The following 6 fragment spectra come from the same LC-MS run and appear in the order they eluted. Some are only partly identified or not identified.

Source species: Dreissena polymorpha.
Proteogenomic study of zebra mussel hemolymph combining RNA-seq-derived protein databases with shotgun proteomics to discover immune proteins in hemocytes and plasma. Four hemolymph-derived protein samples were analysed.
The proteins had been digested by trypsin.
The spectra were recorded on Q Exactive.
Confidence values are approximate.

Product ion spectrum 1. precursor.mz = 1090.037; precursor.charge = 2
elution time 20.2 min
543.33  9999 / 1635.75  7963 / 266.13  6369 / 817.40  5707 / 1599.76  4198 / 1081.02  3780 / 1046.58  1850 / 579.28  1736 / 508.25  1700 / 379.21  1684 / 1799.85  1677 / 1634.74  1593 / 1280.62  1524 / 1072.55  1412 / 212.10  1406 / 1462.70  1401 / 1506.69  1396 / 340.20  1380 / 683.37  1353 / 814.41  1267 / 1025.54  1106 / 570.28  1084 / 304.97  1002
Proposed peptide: GAHIEAHTSSEASNLEPNKGK isolated at M+2
Probability correct: 45%
Other contenders: GAHIEAHTSSEASN(deam)LEPNKGK isolated at M+1 40%
Fragment ions for the first candidate:
mz,ion
212.10,internal-PN
266.13,b3
340.20,internal-PNK
379.21,b4
508.25,b5
543.33,y5
579.28,b6
817.40,b8
1634.74,b16
1635.75,b16 iso1

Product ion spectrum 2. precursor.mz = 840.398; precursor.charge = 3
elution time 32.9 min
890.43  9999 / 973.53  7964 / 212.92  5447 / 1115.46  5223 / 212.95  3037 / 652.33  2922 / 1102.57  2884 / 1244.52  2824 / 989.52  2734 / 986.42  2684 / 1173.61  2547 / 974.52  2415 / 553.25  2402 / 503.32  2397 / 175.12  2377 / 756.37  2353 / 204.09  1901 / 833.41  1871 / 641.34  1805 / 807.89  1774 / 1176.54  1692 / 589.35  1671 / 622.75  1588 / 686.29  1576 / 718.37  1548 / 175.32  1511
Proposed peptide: AQRGEVDDDEETAEGGAEGVVKEK isolated at M+1
Probability correct: 90%
Modifications: none; Bond coverage: 9 of 23; Order not shown by the fragments: A1-V6, G15-V20, V21-K24
Fragment ions:
mz,ion
503.32,y4
622.75,b11++
641.34,b6
756.37,b7
973.53,y10
986.42,b9
1102.57,y11
1115.46,b10
1173.61,y12
1244.52,b11

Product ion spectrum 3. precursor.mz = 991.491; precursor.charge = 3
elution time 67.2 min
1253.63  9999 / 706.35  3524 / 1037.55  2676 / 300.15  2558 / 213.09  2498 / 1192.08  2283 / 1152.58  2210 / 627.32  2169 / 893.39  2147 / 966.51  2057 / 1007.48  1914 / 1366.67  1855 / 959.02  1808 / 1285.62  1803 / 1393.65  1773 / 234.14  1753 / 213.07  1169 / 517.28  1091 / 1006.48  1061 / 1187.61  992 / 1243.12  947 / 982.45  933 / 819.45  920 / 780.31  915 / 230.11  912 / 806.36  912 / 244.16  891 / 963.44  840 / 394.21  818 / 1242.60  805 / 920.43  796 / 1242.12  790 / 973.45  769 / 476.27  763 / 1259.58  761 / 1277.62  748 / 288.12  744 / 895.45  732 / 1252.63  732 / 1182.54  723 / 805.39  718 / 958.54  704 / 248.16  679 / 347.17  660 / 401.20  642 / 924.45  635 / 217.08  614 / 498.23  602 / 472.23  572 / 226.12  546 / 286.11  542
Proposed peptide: LADTSTSNTVQDKDKDVDAFITEELSK isolated at M+2
Probability correct: 98%
Modifications: none; Bond coverage: 13 of 26; Order not shown by the fragments: L1-A2, T6-K13, D14-K15, D16-V17, T22-E23, E24-L25, S26-K27
Fragment ions:
mz,ion
234.14,y2
288.12,internal-ADT
300.15,b3
401.20,b4
476.27,y4
706.35,y6
805.39,y14++
819.45,y7
966.51,y8
973.45,b10-NH3
1037.55,y9
1152.58,y10
1242.12,y22++
1285.62,y23++
1366.67,y12
1393.65,y25++

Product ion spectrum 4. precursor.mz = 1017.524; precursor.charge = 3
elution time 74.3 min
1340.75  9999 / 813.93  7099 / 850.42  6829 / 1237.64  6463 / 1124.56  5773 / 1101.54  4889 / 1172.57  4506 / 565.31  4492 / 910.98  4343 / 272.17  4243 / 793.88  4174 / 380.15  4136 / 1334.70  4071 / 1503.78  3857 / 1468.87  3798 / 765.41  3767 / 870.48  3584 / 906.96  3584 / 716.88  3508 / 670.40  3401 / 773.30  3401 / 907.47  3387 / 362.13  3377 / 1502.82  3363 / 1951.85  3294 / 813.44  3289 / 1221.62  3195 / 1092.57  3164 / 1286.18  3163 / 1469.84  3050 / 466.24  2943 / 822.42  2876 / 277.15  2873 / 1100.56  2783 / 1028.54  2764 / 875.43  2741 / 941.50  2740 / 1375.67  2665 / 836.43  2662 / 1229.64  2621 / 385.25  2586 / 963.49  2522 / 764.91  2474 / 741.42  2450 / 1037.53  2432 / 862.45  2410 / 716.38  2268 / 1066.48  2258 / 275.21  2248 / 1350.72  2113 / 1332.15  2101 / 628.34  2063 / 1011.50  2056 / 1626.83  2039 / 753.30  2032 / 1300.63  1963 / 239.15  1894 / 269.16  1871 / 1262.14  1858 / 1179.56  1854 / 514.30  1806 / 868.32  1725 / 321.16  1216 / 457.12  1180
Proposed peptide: YSEVLEELHRDTNLLLSNQYEDIKK isolated at M+1
Probability correct: 90%
Modifications: none; Bond coverage: 10 of 24; Order not shown by the fragments: Y1-E3, E6-L8, H9-N13, N18-I23
Fragment ions:
mz,ion
275.21,y2
362.13,b3-H2O
380.15,b3
793.88,b13++
850.42,b14++
906.96,b15++
963.49,b8
1011.50,parent-NH3+++
1037.53,y8
1124.56,y9
1229.64,y20++
1237.64,y10
1286.18,y21++
1350.72,y11

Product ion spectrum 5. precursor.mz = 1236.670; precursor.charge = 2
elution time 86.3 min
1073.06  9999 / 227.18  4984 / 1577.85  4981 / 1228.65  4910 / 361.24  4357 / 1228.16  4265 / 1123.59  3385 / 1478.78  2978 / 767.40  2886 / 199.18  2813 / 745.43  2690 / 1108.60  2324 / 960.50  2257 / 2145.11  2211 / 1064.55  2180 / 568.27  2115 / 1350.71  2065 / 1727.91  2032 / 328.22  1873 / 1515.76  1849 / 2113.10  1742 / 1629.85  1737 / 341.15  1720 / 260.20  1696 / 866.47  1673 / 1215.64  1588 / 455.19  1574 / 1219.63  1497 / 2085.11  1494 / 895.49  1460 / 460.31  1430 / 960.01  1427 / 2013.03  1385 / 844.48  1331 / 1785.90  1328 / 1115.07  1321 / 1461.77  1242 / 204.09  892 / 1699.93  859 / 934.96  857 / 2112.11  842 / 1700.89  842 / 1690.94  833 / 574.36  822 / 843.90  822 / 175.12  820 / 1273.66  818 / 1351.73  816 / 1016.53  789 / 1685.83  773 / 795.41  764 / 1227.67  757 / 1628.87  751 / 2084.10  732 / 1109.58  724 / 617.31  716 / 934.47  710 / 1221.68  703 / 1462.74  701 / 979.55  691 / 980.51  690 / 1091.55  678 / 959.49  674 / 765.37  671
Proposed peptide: LLTPENNIVQEIEIVGNNVTLK and a sodium ion in place of a proton (+21.982 Da), position not fixed by the fragments
Probability correct: 90%
Fragment ions:
mz,ion
199.18,a2
227.18,b2
260.20,y2
328.22,b3
341.15,internal-PEN
361.24,y3
455.19,internal-PENN
460.31,y4
568.27,internal-PENNI
574.36,y5
745.43,y7
765.37,b7-NH3
844.48,y8
895.49,b8
960.01,y17++
960.50,y17++ iso1
1064.55,y19-NH3++
1073.06,y19++
1115.07,y20-NH3++
1123.59,y20++
1227.67,parent-H2O++
1228.16,parent-NH3++
1273.66,b11
1350.71,y12
1461.77,y13-NH3
1478.78,y13
1515.76,b13
1577.85,y14
1628.87,b14
1690.94,y15
1699.93,a15
1727.91,b15
2013.03,b18
2084.10,a19
2085.11,a19 iso1
2112.11,b19
2113.10,b19 iso1
2145.11,y19

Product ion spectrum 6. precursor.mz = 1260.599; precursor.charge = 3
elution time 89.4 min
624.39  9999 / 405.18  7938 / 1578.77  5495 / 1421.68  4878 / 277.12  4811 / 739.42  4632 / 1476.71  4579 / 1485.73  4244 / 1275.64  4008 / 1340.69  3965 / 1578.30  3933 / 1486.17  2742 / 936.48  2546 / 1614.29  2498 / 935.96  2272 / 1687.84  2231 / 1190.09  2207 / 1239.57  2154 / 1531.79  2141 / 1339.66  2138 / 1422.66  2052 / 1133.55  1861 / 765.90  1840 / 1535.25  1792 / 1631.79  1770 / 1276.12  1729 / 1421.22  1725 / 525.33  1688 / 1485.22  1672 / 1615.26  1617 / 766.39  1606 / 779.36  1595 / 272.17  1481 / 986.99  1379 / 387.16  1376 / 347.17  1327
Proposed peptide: FEQFASVQ(deam)YEGIIYMTPQDFLESVTDDVPRPR isolated at M+1
Probability correct: 65%
Other contenders: FEQFASVQYEGIIYMTPQ(deam)DFLESVTDDVPRPR isolated at M+1 25%
Fragment ions for the first candidate:
mz,ion
272.17,y2
277.12,b2
387.16,b3-H2O
405.18,b3
525.33,y4
624.39,y5
739.42,y6
765.90,y13++
935.96,y16++
1133.55,y19++
1190.09,y20++
1339.66,y23++
1421.22,y24++
1476.71,y25-H2O++
1485.73,y25++
1535.25,y26++
1578.77,y27++
1614.29,y28++
1687.84,y29++